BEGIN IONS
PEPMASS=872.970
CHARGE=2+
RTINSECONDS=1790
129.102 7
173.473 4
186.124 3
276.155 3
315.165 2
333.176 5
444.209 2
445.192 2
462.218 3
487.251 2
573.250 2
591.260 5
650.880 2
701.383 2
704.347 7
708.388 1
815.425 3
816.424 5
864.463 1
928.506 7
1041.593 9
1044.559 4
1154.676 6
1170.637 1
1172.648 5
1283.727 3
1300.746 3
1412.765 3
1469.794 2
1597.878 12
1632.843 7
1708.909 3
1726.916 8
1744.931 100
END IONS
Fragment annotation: 276.155: y2, 333.176: y3, 462.218: y4, 591.260: y5, 704.347: y6, 1044.559: y9, 1172.648: y10, 1300.746: y11, 650.880: y11²⁺, 708.388: y12²⁺, 816.424: y14²⁺, 445.192: b4, 701.383: b6, 815.425: b7, 928.506: b8, 1041.593: b9, 1154.676: b10, 1283.727: b11, 1412.765: b12, 1469.794: b13, 1597.878: b14, 315.165: y3-H2O, 444.209: y4-H2O, 573.250: y5-H2O, 864.463: prec-NH3²⁺, 1744.931: prec, 186.124: internal GK
Suggested sequence: LSEDKKNIILEEGKE (almost certain)
Modified residues: none | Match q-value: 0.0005 | Protein match: Cofilin-1 (CFL1, P23528) | Species: Homo sapiens | Precursor neutral mass: 1743.925 Da | Stretches of unproven order: S2-E3

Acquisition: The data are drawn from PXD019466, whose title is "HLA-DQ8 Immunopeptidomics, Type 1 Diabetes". Species: Homo sapiens. Peptides presented by HLA-DQ8 were immunopurified from one EBV-transformed B lymphoblastoid cell line to identify linear, spliced and modified peptides. The design is a single sample split into HPLC fractions, with no comparison between conditions. Conditions of this sample: material: B lymphoblastoid cells (EBV-transformed), HLA-DQ8 immunopurified peptides; extract: anti-HLA-DQ immunoaffinity, acid elution. No digest: the peptides were measured without adding a protease. Spectra from Orbitrap Fusion.